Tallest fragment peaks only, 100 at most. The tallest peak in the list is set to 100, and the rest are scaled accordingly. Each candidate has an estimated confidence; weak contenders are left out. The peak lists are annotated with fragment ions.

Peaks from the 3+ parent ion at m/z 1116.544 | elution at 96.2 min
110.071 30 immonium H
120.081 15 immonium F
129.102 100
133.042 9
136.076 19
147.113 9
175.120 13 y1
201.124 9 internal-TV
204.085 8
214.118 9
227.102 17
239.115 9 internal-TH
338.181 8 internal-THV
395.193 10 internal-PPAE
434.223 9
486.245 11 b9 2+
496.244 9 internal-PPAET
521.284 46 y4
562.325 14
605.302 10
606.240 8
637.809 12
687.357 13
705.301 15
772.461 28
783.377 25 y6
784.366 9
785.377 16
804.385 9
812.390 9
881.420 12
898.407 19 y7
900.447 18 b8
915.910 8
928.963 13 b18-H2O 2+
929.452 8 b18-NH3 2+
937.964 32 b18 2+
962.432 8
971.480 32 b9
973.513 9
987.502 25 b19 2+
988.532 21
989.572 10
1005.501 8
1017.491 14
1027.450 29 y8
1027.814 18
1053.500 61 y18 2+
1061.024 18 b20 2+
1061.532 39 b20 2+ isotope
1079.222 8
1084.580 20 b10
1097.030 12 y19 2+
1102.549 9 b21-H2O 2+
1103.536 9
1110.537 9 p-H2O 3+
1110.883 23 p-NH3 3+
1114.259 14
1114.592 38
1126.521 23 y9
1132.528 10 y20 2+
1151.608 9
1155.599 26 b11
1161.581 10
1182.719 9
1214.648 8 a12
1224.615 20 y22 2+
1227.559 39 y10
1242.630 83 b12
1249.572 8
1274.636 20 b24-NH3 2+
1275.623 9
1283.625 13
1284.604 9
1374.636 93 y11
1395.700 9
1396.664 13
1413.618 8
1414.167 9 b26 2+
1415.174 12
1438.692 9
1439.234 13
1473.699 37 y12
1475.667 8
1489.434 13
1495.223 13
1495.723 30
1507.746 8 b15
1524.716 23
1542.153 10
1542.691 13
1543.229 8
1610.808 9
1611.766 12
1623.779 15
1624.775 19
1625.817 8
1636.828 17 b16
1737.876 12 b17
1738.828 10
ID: DAVRSELEAIASPPAETHVFTVEDFDAFQR, probability 99%
Monoisotopic mass: 3346.6106 Da
Share of listed intensity explained: 54%
Backbone bonds with an ion: 17 of 29
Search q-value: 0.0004
Measured neutral mass: 3346.610 Da
Order not shown by the fragments: D1-E8, P13-A15, F25-D26, A27-Q29
Likely interfering peptide: DLKPETDYVVNVYSVVEDEYSEPLKGTEK (3+, m/z 1115.88): y1 at 147.113, y4 at 434.223, y7 at 772.461, y9 at 988.532, y13 at 1524.716, y14 at 1623.779

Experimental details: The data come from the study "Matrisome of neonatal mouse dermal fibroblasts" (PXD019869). The sample was taken from Mus musculus. Sample details: material: extracellular matrix deposited by neonatal dermal fibroblasts; genotype: Spag17 heterozygous; extract: decellularized matrix, urea solubilized, deglycosylated, Lys-C/trypsin digest. The peptides come from proteins digested with trypsin. Source instrument: LTQ Orbitrap Velos.